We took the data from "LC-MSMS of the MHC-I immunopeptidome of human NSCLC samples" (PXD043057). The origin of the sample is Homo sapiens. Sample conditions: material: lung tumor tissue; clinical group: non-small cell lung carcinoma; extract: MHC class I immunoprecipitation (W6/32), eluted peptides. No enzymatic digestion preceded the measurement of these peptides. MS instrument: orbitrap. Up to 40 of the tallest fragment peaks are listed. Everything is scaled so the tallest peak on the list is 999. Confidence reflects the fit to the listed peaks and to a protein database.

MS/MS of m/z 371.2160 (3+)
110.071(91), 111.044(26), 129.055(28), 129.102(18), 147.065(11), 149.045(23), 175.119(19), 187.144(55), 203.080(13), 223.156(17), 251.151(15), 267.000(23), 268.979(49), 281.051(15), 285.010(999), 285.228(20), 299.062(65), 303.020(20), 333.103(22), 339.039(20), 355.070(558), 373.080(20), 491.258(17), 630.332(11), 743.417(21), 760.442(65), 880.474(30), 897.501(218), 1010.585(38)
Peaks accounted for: imm. H at 110.071, y1 at 175.119, a2 at 187.144, y4 at 491.258, y5-NH3 at 630.332, y6-NH3 at 743.417, y6 at 760.442, y7-NH3 at 880.474, y7 at 897.501, y8 at 1010.585
Interpretation: TLHLRSTQR
Reliability: 0.99
Modified residues: none | Share of listed intensity explained: 22% | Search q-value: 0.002 | Source protein: Protein flightless-1 homolog (FLII, Q13045) | Position in protein: 202-210 | Protein's organism: Homo sapiens